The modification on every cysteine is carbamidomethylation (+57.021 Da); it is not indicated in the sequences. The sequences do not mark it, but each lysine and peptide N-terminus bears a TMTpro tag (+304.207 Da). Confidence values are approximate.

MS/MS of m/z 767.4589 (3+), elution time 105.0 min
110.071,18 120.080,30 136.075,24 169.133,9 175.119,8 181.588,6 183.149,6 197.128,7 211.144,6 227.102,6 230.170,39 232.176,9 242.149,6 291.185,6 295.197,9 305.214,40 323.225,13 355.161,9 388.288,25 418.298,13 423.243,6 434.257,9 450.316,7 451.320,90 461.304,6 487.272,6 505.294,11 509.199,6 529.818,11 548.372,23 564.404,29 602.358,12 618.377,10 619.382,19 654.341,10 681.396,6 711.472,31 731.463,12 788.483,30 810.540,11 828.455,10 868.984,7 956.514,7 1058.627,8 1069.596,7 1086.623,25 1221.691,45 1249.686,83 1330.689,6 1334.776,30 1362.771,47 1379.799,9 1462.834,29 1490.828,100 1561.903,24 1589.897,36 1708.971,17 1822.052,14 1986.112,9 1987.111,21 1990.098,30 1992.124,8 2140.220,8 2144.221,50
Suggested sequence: GTRPEQLYIQVFLK
Conf.: 99%
PTMs: only the fixed ones
Chemical formula: C95[13C]14H176N22[15N]4O27
Calculated mass: 2299.3549 Da
Matched intensity: 61%
Organism: Mus musculus
Residues the ladder does not order: G1-R3, P4-E5
Peak labels:
mz,ion
120.080,immonium F
136.075,immonium Y
227.102,internal PE
242.149,internal QL
305.214,intact tag
355.161,internal PEQ
423.243,b5²⁺
451.320,y1
487.272,b6²⁺
564.404,y2
602.358,b3-NH3
619.382,b3
711.472,y3
810.540,y4
828.455,b5-NH3
868.984,b12²⁺
956.514,b6-NH3
1058.627,a7
1069.596,b7-NH3
1086.623,b7
1221.691,a8
1249.686,b8
1334.776,a9
1362.771,b9
1462.834,a10
1490.828,b10
1561.903,a11
1589.897,b11

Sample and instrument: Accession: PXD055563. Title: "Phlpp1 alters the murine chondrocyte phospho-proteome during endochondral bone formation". The biological source of the sample is Mus musculus. Sample details: material: chondrocytes; extract: total protein (unenriched); fraction: 07. Proteins were subjected to digestion with trypsin. Analysis was carried out on Orbitrap Fusion Lumos.